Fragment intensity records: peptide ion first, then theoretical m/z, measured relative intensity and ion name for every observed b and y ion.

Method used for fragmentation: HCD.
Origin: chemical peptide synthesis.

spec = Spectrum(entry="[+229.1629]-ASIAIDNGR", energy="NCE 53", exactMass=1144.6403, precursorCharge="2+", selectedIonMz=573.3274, moz=[175.119,232.140,301.207,346.183,388.239,461.210,501.323,572.361,645.331], I=[71,17,48,87,100,9,65,44,5], annotation=["y1","y2","b1","y3","b2","y4","b3","b4","y6"])

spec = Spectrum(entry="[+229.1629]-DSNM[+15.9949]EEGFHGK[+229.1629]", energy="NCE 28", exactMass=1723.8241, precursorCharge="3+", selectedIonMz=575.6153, moz=[285.682,345.197,359.216,376.276,387.727,433.297,452.248,546.272,570.356,646.774,675.285,693.307,774.446,822.350,951.393,1008.414,1155.483], I=[97,8,19,10,46,100,33,9,46,32,4,4,14,15,12,16,25], annotation=["y3++","b1","y4++","y1","y5++","y2","y6++","b3","y3","b9++","b10++","b4","y5","b5","b6","b7","b8"])

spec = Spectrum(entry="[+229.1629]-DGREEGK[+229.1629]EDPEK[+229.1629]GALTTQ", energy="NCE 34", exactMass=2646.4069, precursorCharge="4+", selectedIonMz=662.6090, moz=[147.076,248.124,279.664,345.197,408.706,453.914,492.256,680.367,729.393,737.881,767.088,768.413,800.771,1173.668], I=[6,5,1,3,2,2,100,1,7,12,3,1,2,7], annotation=["y1","y2","b3++","b1","b5++","b8+++","b9+++","b8++","b14+++","b9++","b15+++","y17+++","b16+++","y9"])

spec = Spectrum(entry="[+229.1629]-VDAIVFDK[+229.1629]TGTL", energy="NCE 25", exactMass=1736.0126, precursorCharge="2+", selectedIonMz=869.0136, moz=[444.266,748.477,803.466,989.551], I=[100,100,100,100], annotation=["b2","y5","b11++","b7"])

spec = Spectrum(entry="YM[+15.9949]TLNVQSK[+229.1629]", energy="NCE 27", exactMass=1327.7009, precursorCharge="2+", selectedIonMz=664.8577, moz=[311.106,376.276,402.742,412.154,463.308,509.808,525.238,583.326,591.366,639.281,690.435,738.349,804.478,866.408,917.562,1018.609], I=[33,21,4,22,42,2,8,2,100,6,35,14,54,3,16,33], annotation=["b2","y1","y5++","b3","y2","y7++","b4","y8++","y3","b5","y4","b6","y5","b7","y6","y7"])